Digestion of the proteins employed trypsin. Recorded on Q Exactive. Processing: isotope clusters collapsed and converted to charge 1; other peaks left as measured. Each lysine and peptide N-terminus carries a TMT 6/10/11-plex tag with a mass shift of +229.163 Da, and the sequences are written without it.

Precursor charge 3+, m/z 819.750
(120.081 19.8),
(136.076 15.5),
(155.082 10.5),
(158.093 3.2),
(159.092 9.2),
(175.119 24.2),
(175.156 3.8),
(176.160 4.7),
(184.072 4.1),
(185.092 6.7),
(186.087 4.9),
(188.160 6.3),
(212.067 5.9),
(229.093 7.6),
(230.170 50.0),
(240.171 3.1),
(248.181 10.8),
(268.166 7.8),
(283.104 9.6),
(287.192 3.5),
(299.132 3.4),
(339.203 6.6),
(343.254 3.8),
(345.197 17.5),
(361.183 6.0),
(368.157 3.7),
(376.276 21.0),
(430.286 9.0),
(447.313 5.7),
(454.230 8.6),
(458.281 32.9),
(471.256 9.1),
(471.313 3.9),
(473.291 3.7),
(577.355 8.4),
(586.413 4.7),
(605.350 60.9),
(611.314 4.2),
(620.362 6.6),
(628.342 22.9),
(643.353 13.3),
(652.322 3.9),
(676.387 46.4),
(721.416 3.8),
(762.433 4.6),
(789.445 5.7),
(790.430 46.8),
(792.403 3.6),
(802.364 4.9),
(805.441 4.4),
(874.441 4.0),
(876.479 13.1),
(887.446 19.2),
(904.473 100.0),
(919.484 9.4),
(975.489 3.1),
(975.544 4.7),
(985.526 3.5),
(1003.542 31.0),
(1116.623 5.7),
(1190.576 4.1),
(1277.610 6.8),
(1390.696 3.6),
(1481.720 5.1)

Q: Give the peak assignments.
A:
| m/z | ion |
|---|---|
| 175.12 | y1 +R |
| 361.18 | y3 +AD |
| 628.34 | y6 +PGI |
| 345.20 | b1 +D |
| 458.28 | b2 +L |
| 605.35 | b3 +F |
| 676.39 | b4 +A |
| 790.43 | b5 +N |
| 904.47 | b6 +N |
| 1003.54 | b7 +V |
| 1116.62 | b8 +L |
| 158.09 | y1-NH3 |
| 611.31 | y6-NH3 |
| 874.44 | y8-CH4SO |
| 975.49 | y9-CH4SO |
| 1190.58 | y12-CH4SO |
| 1277.61 | y13-CH4SO |
| 1390.70 | y14-CH4SO |
| 887.45 | b6-NH3 |
| 985.53 | b7-H2O |
| 430.29 | a2 |
| 577.36 | a3 |
| 762.43 | a5 |
| 876.48 | a6 |
| 975.54 | a7 |
| 155.08 | int(PG) |
| 186.09 | int(AN) |
| 229.09 | int(NN) |
| 268.17 | int(PGI) |
| 339.20 | int(PGIA) |
| 454.23 | int(PGIAD) |
| 120.08 | immonium F |
| 136.08 | immonium Y |
| 230.17 | tag ion |

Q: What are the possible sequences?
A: DLFANNVLSGGTTM[+15.9949]YPGIADR
Estimated confidence: very strong
Next best: none in contention

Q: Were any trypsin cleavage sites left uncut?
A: There are none.

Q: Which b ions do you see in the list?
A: b1, b2, b3, b4, b5, b6, b7 and b8.

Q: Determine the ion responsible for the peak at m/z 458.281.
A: That's b2 at m/z 458.281, in other words the first 2 residues (DL), charge 1+.